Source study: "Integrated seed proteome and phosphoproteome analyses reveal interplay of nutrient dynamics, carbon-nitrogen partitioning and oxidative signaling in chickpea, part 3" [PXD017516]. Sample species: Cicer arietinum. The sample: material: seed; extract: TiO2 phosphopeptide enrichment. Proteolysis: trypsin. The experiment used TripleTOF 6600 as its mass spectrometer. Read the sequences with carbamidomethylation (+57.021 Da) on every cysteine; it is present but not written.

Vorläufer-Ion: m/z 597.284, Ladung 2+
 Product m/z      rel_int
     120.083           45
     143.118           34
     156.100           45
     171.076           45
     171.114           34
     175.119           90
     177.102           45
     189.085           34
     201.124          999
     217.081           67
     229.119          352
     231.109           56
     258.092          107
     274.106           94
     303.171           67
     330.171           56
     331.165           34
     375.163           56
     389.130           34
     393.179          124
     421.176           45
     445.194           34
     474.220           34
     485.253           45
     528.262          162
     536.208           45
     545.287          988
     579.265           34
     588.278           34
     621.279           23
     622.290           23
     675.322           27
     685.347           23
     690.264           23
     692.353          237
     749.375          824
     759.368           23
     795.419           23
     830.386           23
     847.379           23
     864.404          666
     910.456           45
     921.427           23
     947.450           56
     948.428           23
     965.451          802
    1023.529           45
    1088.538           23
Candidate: DITDGFPCLR, 0.99
Mods: only the fixed ones
Theoretical neutral mass: 1192.5547 Da
Protein: Albumin-2-like (LOC101512722, A0A3Q7K771)
Taxon: Cicer arietinum
Ion assignments: 120.083 [immonium F], 175.119 [y(1)], 189.085 [internal TD-CO], 201.124 [a(2)], 217.081 [internal TD], 229.119 [b(2)], 258.092 [internal PC], 274.106 [internal TDG], 421.176 [internal TDGF], 445.194 [b(4)], 474.220 [y(8)-H2O++], 528.262 [y(4)-NH3], 545.287 [y(4)], 588.278 [precursor-H2O++], 692.353 [y(5)], 749.375 [y(6)], 847.379 [y(7)-NH3], 864.404 [y(7)], 947.450 [y(8)-H2O], 948.428 [y(8)-NH3], 965.451 [y(8)]